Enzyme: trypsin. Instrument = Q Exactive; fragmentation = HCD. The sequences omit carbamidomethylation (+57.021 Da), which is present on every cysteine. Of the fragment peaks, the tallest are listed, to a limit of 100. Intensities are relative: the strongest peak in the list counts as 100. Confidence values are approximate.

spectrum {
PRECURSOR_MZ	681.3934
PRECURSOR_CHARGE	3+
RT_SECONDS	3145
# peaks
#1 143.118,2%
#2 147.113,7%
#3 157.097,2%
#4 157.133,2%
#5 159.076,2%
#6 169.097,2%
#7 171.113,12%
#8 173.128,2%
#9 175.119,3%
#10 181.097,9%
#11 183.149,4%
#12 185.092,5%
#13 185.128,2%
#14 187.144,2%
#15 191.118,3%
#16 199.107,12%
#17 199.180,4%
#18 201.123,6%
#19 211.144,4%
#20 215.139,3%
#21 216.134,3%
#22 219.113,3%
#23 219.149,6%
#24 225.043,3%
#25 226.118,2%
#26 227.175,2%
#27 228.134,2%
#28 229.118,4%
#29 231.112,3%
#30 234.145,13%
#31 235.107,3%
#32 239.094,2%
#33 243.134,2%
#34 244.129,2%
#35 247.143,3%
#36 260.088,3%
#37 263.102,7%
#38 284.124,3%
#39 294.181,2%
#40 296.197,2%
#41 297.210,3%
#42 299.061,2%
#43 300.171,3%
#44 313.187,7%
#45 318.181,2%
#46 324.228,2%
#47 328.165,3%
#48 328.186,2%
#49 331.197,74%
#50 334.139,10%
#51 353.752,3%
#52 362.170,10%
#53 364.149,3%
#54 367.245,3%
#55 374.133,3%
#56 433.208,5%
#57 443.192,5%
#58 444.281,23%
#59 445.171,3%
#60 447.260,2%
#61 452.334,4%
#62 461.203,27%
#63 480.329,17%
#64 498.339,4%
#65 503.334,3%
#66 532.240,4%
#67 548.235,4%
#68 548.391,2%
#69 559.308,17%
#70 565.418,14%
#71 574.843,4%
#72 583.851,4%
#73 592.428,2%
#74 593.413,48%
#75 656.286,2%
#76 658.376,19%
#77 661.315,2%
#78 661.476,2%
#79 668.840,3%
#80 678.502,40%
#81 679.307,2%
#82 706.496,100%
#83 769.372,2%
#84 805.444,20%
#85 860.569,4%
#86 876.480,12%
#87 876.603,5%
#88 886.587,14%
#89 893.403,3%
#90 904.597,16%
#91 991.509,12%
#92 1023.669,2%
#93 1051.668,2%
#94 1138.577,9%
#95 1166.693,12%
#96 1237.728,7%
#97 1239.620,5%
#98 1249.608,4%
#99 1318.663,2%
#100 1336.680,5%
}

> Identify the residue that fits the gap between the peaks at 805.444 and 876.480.
The match is alanine (A): gap 71.036, residue mass 71.037.

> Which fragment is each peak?
147.113  y1
234.145  y2
331.197  y3
444.281  y4
559.308  y5
658.376  y6
805.444  y7
876.480  y8
991.509  y9
1138.577  y10
1239.620  y11
1336.680  y12
668.840  y12 2+
367.245  b3
480.329  b4
593.413  b5
297.210  b5 2+
706.496  b6
353.752  b6 2+
904.597  b8
1051.668  b9
1166.693  b10
583.851  b10 2+
1237.728  b11
216.134  y2-H2O
313.187  y3-H2O
157.097  y3-H2O 2+
1318.663  y12-H2O
175.119  b3-H2O 2+
886.587  b8-H2O
574.843  b10-H2O 2+
452.334  a4
565.418  a5
678.502  a6
876.603  a8
1023.669  a9
171.113  internal-PT-CO
181.097  internal-PT-H2O
183.149  internal-PI-CO
185.092  internal-PS
191.118  internal-AF-CO
199.107  internal-PT
199.180  internal-II-CO
201.123  internal-DL-CO
211.144  internal-PI
219.113  internal-AF
219.149  internal-FV-CO
227.175  internal-II
229.118  internal-DL
235.107  internal-FD-CO
247.143  internal-FV
263.102  internal-FD
318.181  internal-AFV
324.228  internal-PII
328.186  internal-VDL
334.139  internal-FDA
362.170  internal-FVD
364.149  internal-TFD
433.208  internal-DAFV
461.203  internal-PTFD
532.240  internal-PTFDA
679.307  internal-PTFDAF

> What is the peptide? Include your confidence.
RPIILLPTFDAFVDLPSK
Match probability: 99%
Runners-up: none found

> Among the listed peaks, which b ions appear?
b3, b4, b5, b6, b8, b9, b10 and b11.

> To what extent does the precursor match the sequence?
The calculated m/z equals 681.3943; accordingly, the error equals -1.4 ppm.

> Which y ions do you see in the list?
y1, y2, y3, y4, y5, y6, y7, y8, y9, y10, y11 and y12.